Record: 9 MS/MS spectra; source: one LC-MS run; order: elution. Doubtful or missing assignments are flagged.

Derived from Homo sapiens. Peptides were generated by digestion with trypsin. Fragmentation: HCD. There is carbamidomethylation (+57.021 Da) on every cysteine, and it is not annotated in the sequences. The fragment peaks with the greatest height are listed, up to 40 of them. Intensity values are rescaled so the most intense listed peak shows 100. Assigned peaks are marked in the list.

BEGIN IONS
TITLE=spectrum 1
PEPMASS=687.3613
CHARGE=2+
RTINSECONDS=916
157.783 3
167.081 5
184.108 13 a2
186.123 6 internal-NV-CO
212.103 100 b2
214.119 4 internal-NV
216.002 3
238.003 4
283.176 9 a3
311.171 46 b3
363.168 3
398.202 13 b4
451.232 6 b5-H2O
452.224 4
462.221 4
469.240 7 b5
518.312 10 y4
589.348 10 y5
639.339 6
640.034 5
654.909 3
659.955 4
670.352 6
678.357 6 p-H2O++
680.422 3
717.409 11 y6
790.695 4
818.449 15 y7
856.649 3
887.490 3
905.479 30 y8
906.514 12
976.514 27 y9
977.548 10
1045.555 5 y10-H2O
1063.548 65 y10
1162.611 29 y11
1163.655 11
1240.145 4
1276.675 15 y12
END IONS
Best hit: PNVSASTQASRQK
Conf.: secure, 99%
Lower-ranked matches: none

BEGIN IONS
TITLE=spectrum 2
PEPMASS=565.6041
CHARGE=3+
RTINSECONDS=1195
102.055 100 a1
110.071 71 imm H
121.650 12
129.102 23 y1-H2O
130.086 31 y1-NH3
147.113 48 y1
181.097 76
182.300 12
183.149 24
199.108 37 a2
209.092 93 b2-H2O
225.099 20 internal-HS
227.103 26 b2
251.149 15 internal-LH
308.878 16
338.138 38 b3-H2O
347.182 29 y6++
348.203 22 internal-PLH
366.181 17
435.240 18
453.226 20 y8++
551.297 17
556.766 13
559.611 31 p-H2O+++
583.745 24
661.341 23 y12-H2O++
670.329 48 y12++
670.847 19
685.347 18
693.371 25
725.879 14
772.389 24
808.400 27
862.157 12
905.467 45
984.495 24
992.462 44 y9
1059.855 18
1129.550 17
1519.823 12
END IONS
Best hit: EPEPLHSPDSERSSK
Conf.: probable, 90%
Lower-ranked matches: none

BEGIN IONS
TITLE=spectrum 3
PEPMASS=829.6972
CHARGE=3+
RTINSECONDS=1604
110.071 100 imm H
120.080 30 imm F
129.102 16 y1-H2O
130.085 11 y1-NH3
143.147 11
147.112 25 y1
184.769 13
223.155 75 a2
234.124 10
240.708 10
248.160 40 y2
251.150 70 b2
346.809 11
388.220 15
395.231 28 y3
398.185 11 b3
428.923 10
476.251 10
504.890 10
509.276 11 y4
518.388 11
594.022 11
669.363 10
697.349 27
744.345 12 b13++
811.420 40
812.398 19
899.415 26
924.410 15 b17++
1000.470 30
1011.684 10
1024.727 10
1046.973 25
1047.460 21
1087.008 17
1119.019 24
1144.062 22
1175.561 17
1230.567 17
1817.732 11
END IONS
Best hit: HLM[Oxidation]SQRNSGETTETSDGMNFTK
Conf.: probable, 90%
Lower-ranked matches: none

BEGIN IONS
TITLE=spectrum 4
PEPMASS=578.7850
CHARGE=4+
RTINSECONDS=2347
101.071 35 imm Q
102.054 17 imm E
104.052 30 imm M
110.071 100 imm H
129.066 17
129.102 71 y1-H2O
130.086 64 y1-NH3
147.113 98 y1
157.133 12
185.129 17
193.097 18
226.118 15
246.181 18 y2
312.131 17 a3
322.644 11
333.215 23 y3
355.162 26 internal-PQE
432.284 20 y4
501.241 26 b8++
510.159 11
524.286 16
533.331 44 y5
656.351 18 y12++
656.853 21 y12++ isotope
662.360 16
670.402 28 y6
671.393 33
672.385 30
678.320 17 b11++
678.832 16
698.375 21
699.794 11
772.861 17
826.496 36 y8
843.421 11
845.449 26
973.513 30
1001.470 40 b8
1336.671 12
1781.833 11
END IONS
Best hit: N[Deamidated]SHCVRFVPQEMGVHTVSVK
Conf.: probable, 90%
Lower-ranked matches: none

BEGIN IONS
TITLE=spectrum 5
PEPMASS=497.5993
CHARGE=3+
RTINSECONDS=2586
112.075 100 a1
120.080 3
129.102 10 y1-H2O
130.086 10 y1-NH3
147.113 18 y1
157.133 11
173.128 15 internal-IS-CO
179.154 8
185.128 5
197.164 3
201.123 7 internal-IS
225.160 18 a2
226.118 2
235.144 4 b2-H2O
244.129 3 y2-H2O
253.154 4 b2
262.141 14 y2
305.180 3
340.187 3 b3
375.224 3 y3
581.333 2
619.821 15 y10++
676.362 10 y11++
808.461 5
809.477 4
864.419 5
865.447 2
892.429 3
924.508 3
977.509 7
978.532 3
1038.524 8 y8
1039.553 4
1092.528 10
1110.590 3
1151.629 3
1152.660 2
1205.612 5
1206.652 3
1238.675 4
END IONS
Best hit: [Acetyl]-PISINYRTEIDK
Conf.: secure, 99%
Lower-ranked matches: none

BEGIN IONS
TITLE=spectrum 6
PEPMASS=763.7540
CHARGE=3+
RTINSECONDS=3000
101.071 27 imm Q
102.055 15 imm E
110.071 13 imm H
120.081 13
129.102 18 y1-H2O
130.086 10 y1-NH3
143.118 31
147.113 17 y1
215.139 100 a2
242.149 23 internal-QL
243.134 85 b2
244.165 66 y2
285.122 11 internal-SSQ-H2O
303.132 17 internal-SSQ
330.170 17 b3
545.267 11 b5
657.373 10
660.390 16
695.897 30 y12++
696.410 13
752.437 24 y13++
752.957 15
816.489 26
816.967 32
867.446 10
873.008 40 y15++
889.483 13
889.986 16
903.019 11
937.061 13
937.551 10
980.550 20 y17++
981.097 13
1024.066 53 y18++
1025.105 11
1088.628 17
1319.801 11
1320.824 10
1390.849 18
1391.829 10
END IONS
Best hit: LESSQLQIAGLEHLRELQPK
Conf.: probable, 90%
Lower-ranked matches: none

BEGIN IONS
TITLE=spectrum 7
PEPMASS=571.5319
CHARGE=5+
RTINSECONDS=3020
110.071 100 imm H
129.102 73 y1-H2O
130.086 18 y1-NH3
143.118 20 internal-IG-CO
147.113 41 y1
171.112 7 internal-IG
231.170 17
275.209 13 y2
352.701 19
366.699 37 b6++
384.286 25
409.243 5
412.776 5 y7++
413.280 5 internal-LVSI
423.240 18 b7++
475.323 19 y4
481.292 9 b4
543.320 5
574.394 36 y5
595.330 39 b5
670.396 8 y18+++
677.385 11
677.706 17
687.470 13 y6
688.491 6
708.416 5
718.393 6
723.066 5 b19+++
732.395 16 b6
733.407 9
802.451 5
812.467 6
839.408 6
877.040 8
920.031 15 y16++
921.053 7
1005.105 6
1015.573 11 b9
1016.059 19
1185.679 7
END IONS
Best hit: RLPNNHIGISFIPREVGEHLVSIKK
Conf.: probable, 90%
Lower-ranked matches: none

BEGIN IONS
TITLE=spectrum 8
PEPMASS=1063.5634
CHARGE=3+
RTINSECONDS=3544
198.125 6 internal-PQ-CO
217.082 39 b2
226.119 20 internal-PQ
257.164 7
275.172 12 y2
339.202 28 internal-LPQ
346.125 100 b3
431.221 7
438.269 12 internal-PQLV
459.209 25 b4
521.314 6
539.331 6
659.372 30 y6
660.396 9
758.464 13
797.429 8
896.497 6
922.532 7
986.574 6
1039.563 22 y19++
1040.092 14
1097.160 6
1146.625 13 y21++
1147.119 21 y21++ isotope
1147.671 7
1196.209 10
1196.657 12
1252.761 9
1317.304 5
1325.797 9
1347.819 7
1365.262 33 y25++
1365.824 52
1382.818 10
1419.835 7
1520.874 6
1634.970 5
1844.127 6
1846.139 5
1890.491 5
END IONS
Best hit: TDELPQLVTLPHPNLHGPEILDVPSTVQK as its M+1 isotope
Conf.: favoured, 75%
Lower-ranked matches: TDELPQ[Deamidated]LVTLPHPNLHGPEILDVPSTVQK (outside chance, 10%)

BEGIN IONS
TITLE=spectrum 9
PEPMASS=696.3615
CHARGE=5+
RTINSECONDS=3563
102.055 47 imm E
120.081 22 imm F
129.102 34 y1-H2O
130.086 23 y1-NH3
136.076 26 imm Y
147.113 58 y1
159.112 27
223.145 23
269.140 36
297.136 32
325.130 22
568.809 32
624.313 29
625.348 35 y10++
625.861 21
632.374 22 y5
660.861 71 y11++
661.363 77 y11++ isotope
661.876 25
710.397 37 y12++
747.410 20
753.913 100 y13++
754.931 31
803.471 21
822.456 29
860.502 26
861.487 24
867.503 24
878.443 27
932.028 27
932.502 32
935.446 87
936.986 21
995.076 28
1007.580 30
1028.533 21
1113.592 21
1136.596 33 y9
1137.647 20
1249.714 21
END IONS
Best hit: [Carbamyl]-YHQRPTFRQMQLENVSVALEFLDRESIK
Conf.: probable, 90%
Lower-ranked matches: none